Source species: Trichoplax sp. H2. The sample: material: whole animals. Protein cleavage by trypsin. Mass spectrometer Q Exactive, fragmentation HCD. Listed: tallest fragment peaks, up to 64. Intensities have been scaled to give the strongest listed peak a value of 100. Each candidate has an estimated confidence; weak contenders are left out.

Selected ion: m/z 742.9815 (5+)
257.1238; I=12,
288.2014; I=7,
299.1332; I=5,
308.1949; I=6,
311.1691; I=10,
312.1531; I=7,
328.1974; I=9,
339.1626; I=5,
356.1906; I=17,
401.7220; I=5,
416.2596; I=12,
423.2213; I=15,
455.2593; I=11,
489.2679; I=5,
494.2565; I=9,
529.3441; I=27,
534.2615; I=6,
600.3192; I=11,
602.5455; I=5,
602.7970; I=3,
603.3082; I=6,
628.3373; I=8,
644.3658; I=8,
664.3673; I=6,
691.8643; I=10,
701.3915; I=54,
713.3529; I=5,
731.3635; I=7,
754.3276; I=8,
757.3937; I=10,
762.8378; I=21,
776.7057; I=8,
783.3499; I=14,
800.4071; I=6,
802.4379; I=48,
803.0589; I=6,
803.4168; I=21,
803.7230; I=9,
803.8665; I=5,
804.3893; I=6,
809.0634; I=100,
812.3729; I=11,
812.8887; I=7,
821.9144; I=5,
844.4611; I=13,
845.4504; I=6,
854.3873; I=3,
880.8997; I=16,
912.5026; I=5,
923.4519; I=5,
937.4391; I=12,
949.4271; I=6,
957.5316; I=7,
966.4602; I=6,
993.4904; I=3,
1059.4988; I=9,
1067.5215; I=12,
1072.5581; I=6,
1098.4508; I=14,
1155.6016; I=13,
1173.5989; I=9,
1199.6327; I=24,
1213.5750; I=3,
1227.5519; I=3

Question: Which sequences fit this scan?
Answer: GAGAVVFEIIDTIPPIDASSDEGEKPSNVTGDIQLR - high, 99%

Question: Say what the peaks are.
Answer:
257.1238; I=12 b(4),
288.2014; I=7 y(2),
299.1332; I=5 internal PSN,
308.1949; I=6 internal IPP,
311.1691; I=10 none,
312.1531; I=7 none,
328.1974; I=9 a(5),
339.1626; I=5 none,
356.1906; I=17 b(5),
401.7220; I=5 y(7)^2,
416.2596; I=12 y(3),
423.2213; I=15 internal PPID,
455.2593; I=11 b(6),
489.2679; I=5 internal VFEI,
494.2565; I=9 internal PPIDA,
529.3441; I=27 y(4),
534.2615; I=6 none,
600.3192; I=11 y(11)^2,
602.5455; I=5 none,
602.7970; I=3 none,
603.3082; I=6 none,
628.3373; I=8 none,
644.3658; I=8 y(5),
664.3673; I=6 y(12)^2,
691.8643; I=10 none,
701.3915; I=54 y(6),
713.3529; I=5 b(8)-18,
731.3635; I=7 b(8),
754.3276; I=8 none,
757.3937; I=10 y(14)^2,
762.8378; I=21 none,
776.7057; I=8 y(22)^3,
783.3499; I=14 none,
800.4071; I=6 none,
802.4379; I=48 y(7),
803.0589; I=6 none,
803.4168; I=21 none,
803.7230; I=9 none,
803.8665; I=5 none,
804.3893; I=6 none,
809.0634; I=100 y(23)^3,
812.3729; I=11 none,
812.8887; I=7 none,
821.9144; I=5 y(15)^2,
844.4611; I=13 b(9),
845.4504; I=6 none,
854.3873; I=3 none,
880.8997; I=16 none,
912.5026; I=5 none,
923.4519; I=5 none,
937.4391; I=12 none,
949.4271; I=6 none,
957.5316; I=7 b(10),
966.4602; I=6 y(18)^2,
993.4904; I=3 none,
1059.4988; I=9 y(20)^2,
1067.5215; I=12 none,
1072.5581; I=6 b(11),
1098.4508; I=14 none,
1155.6016; I=13 b(12)-18,
1173.5989; I=9 b(12),
1199.6327; I=24 y(11),
1213.5750; I=3 none,
1227.5519; I=3 none

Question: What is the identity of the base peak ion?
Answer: The peak at m/z 809.0634 is assigned to y(23)^3, which represents the last 23 residues (PPIDASSDEGEKPSNVTGDIQLR), charge 3+.

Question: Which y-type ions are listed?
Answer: y2, y3, y4, y5, y6, y7, y11, y12, y14, y15, y18, y20, y22 and y23.